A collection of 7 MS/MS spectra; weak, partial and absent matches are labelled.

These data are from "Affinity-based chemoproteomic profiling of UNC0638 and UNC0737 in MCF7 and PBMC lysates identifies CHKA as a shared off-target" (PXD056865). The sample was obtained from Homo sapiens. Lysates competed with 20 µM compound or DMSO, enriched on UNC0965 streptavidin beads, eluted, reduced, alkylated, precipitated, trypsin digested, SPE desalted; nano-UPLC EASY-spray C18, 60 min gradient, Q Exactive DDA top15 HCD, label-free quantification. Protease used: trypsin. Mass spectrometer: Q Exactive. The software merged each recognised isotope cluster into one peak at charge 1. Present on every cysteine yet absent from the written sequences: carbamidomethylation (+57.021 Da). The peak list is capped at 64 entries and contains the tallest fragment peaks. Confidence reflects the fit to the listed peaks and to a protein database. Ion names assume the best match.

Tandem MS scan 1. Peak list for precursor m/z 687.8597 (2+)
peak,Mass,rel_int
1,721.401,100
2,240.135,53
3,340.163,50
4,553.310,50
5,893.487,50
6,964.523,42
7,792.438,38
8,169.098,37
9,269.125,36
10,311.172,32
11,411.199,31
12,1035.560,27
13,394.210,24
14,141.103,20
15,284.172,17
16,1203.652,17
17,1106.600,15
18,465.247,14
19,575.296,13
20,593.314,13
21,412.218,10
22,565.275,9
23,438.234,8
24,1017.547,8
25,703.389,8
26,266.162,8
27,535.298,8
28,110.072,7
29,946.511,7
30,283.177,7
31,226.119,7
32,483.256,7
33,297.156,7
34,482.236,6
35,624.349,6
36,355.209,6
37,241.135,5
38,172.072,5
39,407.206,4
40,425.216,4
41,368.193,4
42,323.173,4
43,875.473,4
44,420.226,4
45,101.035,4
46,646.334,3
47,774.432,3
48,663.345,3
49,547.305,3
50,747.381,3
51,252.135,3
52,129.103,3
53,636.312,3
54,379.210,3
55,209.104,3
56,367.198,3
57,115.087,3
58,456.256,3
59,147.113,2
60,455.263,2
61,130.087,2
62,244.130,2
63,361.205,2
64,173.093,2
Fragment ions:
m/z 147.11: y1
m/z 284.17: y2
m/z 355.21: y3
m/z 456.26: y4
m/z 553.31: y5
m/z 624.35: y6
m/z 721.40: y7
m/z 361.21: y7++
m/z 792.44: y8
m/z 893.49: y9
m/z 964.52: y10
m/z 1035.56: y11
m/z 1106.60: y12
m/z 1203.65: y13
m/z 101.04: b1
m/z 172.07: b2
m/z 269.13: b3
m/z 340.16: b4
m/z 411.20: b5
m/z 482.24: b6
m/z 129.10: y1-H2O
m/z 130.09: y1-NH3
m/z 266.16: y2-H2O
m/z 535.30: y5-H2O
m/z 703.39: y7-H2O
m/z 774.43: y8-H2O
m/z 875.47: y9-H2O
m/z 946.51: y10-H2O
m/z 1017.55: y11-H2O
m/z 565.28: b7-H2O
m/z 636.31: b8-H2O
m/z 141.10: int(AP-CO)
m/z 169.10: int(AP)
m/z 173.09: int(AT)
m/z 209.10: int(AH)
m/z 226.12: int(AAT-H2O)
m/z 240.14: int(APA)
m/z 244.13: int(AAT)
m/z 311.17: int(APAA)
m/z 367.20: int(PAPT)
m/z 407.21: int(PTAH)
m/z 412.22: int(PAAAT)
m/z 438.23: int(PAPTA)
m/z 483.26: int(PAAATA)
m/z 575.30: int(PAPTAH)
m/z 110.07: immonium H
Plausible peptides:
#1 (+43.01)-GAPAAATAPAPTAHK [90%]
Error: -0.2 ppm | Share of listed intensity explained: 88% | Protein match: Histone H1.10 (H1-10, Q92522) | Protein positions: 129-143 | Observed mass: 1373.705 Da | Order taken from the database: none

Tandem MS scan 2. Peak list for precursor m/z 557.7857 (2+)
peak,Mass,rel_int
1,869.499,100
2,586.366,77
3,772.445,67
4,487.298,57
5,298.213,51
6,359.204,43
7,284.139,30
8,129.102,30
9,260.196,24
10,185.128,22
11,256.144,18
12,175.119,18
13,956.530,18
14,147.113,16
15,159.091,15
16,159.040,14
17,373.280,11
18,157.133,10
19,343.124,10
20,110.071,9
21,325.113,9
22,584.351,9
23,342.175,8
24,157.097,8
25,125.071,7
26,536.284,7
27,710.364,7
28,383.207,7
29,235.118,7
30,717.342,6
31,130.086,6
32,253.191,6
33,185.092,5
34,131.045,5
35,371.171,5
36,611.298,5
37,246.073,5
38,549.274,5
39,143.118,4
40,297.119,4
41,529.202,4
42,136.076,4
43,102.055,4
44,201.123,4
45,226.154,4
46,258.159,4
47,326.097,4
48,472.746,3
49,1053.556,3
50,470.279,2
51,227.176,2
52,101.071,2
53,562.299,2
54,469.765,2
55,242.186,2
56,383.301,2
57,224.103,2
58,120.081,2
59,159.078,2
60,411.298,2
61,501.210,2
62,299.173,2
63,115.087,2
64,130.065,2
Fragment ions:
m/z 175.12: y1
m/z 359.20: y3
m/z 487.30: y4
m/z 586.37: y5
m/z 772.45: y6
m/z 869.50: y7
m/z 956.53: y8
m/z 159.04: b1
m/z 246.07: b2
m/z 343.12: b3
m/z 529.20: b4
m/z 342.18: y3-NH3
m/z 469.77: y8-H2O++
m/z 325.11: b3-H2O
m/z 131.05: a1
m/z 501.21: a4
m/z 549.27: parent-NH3++
m/z 157.10: int(SP-CO)
m/z 185.09: int(SP)
m/z 226.15: int(KP)
m/z 256.14: int(PW-CO)
m/z 284.14: int(PW)
m/z 371.17: int(SPW)
m/z 383.21: int(PWV)
m/z 159.09: immonium W
Plausible peptides:
#1 (+43.01)-DSPWVKPSR [90%]
Error: +0.1 ppm | Share of listed intensity explained: 65% | Protein match: Histone-lysine N-methyltransferase EHMT2 (EHMT2, Q96KQ7) | Protein positions: 349-357 | Observed mass: 1113.557 Da | Order taken from the database: P7-S8

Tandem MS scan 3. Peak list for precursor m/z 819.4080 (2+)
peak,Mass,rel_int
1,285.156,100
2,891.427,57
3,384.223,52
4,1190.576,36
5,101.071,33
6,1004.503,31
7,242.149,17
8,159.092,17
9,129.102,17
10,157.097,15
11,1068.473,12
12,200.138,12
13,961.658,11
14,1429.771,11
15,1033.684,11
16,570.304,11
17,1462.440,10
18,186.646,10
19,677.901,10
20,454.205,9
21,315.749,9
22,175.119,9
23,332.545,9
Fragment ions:
m/z 175.12: y1
m/z 157.10: b1
m/z 285.16: b2
m/z 384.22: b3
m/z 570.30: b4
m/z 891.43: y7-CH4SO
m/z 129.10: a1
m/z 101.07: immonium Q
m/z 159.09: immonium W
Plausible peptides:
#1 (+43.01)-IQVWLYEQVNM(+15.99)R [40%]
#2 something unlisted [60%]
Observed mass: 1636.801 Da

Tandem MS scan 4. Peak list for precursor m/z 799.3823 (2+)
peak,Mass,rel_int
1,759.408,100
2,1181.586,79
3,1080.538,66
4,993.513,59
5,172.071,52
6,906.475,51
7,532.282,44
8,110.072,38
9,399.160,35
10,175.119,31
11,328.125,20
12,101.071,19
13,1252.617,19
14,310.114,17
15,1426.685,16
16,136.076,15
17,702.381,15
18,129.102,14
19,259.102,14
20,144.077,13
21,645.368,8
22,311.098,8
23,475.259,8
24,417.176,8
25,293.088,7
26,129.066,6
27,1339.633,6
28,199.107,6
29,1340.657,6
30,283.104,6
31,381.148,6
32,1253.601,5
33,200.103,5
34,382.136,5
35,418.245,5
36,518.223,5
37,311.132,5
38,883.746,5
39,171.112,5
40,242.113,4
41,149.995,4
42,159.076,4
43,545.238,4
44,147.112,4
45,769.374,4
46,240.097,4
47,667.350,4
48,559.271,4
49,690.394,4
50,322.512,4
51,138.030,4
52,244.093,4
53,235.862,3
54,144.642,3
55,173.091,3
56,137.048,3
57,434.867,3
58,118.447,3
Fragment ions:
m/z 175.12: y1
m/z 418.25: y4
m/z 475.26: y5
m/z 532.28: y6
m/z 645.37: y7
m/z 702.38: y8
m/z 759.41: y9
m/z 906.48: y10
m/z 993.51: y11
m/z 1080.54: y12
m/z 1181.59: y13
m/z 1252.62: y14
m/z 1426.69: y16
m/z 172.07: b1
m/z 259.10: b2
m/z 417.18: b4
m/z 518.22: b5
m/z 328.13: b3-H2O
m/z 399.16: b4-H2O
m/z 144.08: a1
m/z 159.08: int(SA)
m/z 171.11: int(GL)
m/z 173.09: int(AT)
m/z 101.07: immonium Q
Plausible peptides:
#1 (+43.01)-QSSATSSFGGLGGGSVR [90%]
Error: +0.5 ppm | Share of listed intensity explained: 75% | Protein match: Keratin, type I cytoskeletal 19 (KRT19, P08727) | Protein positions: 8-24 | Observed mass: 1596.750 Da | Order taken from the database: G14-V16

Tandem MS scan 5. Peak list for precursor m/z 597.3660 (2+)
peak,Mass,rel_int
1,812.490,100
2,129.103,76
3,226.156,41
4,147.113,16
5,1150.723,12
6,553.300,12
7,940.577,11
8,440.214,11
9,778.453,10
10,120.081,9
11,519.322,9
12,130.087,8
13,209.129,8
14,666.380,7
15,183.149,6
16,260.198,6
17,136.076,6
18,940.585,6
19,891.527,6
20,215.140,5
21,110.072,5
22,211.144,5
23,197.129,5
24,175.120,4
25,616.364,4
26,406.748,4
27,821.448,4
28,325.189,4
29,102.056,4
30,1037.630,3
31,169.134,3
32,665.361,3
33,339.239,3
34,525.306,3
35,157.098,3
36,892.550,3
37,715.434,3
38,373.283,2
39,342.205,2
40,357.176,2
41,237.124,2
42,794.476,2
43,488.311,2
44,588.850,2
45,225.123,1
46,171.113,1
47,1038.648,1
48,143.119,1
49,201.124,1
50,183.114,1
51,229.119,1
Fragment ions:
m/z 147.11: y1
m/z 260.20: y2
m/z 373.28: y3
m/z 488.31: y4
m/z 616.36: y5
m/z 715.43: y6
m/z 812.49: y7
m/z 406.75: y7++
m/z 940.59: y8
m/z 1037.63: y9
m/z 519.32: y9++
m/z 157.10: b1
m/z 821.45: b7
m/z 130.09: y1-NH3
m/z 794.48: y7-H2O
m/z 129.10: a1
m/z 226.16: a2
m/z 588.85: parent-NH3++
m/z 169.13: int(PV-CO)
m/z 197.13: int(PV)
m/z 201.12: int(DL-CO)
m/z 229.12: int(DL)
m/z 325.19: int(PVQ)
m/z 342.21: int(DLI)
m/z 357.18: int(QDL)
m/z 440.21: int(PVQD)
m/z 553.30: int(PVQDL)
m/z 665.36: int(PKPVQD)
m/z 666.38: int(PVQDLI)
Plausible peptides:
#1 (+43.01)-LPKPVQDLIK [90%]
Error: -0.4 ppm | Share of listed intensity explained: 76% | Protein match: Poly [ADP-ribose] polymerase 1 (PARP1, P09874) | Protein positions: 665-674 | Observed mass: 1192.717 Da | Order taken from the database: none

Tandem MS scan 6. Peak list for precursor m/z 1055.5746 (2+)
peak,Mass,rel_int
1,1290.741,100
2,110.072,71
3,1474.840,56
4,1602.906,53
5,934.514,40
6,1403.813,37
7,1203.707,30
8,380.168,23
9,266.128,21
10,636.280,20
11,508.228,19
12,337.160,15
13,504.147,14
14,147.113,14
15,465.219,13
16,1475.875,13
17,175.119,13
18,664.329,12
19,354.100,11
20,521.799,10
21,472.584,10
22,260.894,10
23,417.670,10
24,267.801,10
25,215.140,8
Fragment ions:
m/z 175.12: y1
m/z 1203.71: y10
m/z 1290.74: y11
m/z 1403.81: y12
m/z 1474.84: y13
m/z 1602.91: y14
m/z 934.51: y16++
m/z 380.17: b3
m/z 508.23: b4
m/z 636.28: b5
m/z 465.22: int(HQQA)
m/z 110.07: immonium H
Plausible peptides:
#1 (+43.01)-AQHQQALSSLELLNVLFR [35%]
#2 something unlisted [65%]
Observed mass: 2109.135 Da

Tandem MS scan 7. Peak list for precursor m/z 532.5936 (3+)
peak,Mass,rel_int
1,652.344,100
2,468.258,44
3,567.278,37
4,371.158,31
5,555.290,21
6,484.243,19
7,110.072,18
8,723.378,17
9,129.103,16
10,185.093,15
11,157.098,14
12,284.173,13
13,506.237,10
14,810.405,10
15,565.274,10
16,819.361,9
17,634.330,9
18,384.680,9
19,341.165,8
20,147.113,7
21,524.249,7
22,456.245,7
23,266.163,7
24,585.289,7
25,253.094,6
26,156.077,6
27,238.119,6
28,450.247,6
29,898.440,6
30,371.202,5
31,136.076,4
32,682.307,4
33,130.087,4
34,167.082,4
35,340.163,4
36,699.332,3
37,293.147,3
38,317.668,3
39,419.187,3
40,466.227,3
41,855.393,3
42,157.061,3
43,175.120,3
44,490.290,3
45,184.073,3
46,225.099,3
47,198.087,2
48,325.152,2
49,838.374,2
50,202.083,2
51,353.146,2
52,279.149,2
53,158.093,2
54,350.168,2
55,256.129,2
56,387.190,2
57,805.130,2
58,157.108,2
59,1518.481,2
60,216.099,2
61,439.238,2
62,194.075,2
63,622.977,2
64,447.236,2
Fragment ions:
m/z 147.11: y1
m/z 284.17: y2
m/z 371.20: y3
m/z 468.26: y4
m/z 555.29: y5
m/z 652.34: y6
m/z 723.38: y7
m/z 810.41: y8
m/z 185.09: b2
m/z 256.13: b3
m/z 371.16: b4
m/z 484.24: b5
m/z 585.29: b6
m/z 699.33: b7
m/z 129.10: y1-H2O
m/z 130.09: y1-NH3
m/z 266.16: y2-H2O
m/z 450.25: y4-H2O
m/z 634.33: y6-H2O
m/z 317.67: y6-H2O++
m/z 167.08: b2-H2O
m/z 238.12: b3-H2O
m/z 353.15: b4-H2O
m/z 466.23: b5-H2O
m/z 567.28: b6-H2O
m/z 682.31: b7-NH3
m/z 855.39: b9-H2O
m/z 157.10: a2
m/z 456.25: a5
m/z 184.07: int(NS-H2O)
m/z 198.09: int(TN-H2O)
m/z 202.08: int(NS)
m/z 216.10: int(TN)
m/z 225.10: int(SH)
m/z 387.19: int(SADL)
m/z 506.24: int(PSPSH)
m/z 110.07: immonium H
Plausible peptides:
#1 PSADLTNSSAPSPSHK [99%]
Error: +0.2 ppm | Share of listed intensity explained: 81% | Protein match: Serine/threonine-protein kinase MARK2 (MARK2, Q7KZI7) | Protein positions: 379-394 | Observed mass: 1594.759 Da | Order taken from the database: P1-S2